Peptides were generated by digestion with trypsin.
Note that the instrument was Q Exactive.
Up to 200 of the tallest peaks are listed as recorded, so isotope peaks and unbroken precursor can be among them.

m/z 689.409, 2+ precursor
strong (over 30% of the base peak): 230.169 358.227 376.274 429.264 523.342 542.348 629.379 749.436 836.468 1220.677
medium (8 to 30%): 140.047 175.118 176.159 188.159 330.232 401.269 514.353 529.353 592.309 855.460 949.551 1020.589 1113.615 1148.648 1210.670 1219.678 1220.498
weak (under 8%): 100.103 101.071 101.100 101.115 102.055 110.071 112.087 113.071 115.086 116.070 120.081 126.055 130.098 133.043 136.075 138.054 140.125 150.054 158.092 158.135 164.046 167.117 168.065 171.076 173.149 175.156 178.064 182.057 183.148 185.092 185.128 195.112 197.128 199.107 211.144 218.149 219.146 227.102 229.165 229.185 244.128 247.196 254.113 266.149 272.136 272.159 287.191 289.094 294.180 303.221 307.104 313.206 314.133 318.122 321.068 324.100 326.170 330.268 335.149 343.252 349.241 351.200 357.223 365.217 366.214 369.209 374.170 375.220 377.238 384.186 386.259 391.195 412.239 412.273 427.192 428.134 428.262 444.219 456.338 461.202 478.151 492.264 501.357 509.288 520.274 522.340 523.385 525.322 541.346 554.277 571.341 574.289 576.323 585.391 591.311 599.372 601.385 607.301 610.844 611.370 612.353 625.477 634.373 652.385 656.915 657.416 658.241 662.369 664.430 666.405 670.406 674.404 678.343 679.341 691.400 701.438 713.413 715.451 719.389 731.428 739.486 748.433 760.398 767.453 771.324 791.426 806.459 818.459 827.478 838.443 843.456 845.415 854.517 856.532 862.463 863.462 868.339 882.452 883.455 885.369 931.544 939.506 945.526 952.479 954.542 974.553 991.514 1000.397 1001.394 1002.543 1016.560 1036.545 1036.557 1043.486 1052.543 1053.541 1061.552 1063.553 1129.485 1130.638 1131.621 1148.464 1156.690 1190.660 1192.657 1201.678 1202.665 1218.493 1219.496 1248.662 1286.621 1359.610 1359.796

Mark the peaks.
376.274: y1 +K[TMT6plex]
523.342: y2 +F
652.385: y3 +E
749.436: y4 +P
375.220: y4^2
836.468: y5 +S
949.551: y6 +L
1020.589: y7 +A
358.227: b1 +[TMT6plex]-Q
429.264: b2 +A
542.348: b3 +L
629.379: b4 +S
1002.543: b7 +PEF
634.373: y3-18
731.428: y4-18
366.214: y4-18^2
818.459: y5-18
931.544: y6-18
412.239: b2-17
525.322: b3-17
611.370: b4-18
612.353: b4-17
838.443: b6-17
330.232: a1
401.269: a2
514.353: a3
601.385: a4
974.553: a7
185.092: int. SP
185.128: int. AL
199.107: int. PE-28
227.102: int. PE
272.159: int. ALS
314.133: int. SPE
369.209: int. ALSP
374.170: int. PEF
461.202: int. SPEF
101.071: imm Q
102.055: imm E
120.081: imm F
230.169: whole tag

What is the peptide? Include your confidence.
[TMT6plex]-QALSPEFK[TMT6plex] (high)

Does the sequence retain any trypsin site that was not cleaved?
None.

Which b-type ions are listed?
b1, b2, b3, b4 and b7.

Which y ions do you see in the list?
y1, y2, y3, y4, y5, y6 and y7.